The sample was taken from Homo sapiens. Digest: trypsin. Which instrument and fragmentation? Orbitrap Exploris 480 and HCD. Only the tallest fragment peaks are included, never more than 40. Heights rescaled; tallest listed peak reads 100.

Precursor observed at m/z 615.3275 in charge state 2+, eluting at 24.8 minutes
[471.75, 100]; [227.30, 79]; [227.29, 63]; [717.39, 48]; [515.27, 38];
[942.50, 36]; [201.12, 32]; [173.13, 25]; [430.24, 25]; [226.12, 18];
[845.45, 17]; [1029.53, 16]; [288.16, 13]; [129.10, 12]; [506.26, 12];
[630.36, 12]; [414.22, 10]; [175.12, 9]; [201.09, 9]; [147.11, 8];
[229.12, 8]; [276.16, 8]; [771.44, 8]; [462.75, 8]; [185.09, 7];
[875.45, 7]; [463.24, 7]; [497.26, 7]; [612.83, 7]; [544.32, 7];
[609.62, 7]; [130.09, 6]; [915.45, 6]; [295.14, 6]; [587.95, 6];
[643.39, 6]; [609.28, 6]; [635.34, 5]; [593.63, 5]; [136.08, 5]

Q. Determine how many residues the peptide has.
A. The peptide has 12 residues.

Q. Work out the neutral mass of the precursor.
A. That works out to 1228.640 Da: (m/z − 1.00728) × 2.

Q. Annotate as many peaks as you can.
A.
y1 +R 175.12
y4 +PAS 430.24
y6 +SL 630.36
y7 +S 717.39
y8 +Q 845.45
y9 +P 942.50
y9^2 471.75
y10 +S 1029.53
y10^2 515.27
b2 +SL 201.12
b3 +S 288.16
y8-H2O^2 414.22
y9-H2O^2 462.75
y9-NH3^2 463.24
y10-H2O^2 506.26
a2 173.13
int(SP) 185.09
int(PQ) 226.12

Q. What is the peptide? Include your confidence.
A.
  SLSPQSSLPASR - firm

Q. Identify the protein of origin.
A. PDZ and LIM domain protein 2 (PDLIM2, Q96JY6), residues 264 to 275.

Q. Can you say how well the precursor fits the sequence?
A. Since the calculated m/z is 615.3279, the error works out to -0.6 ppm.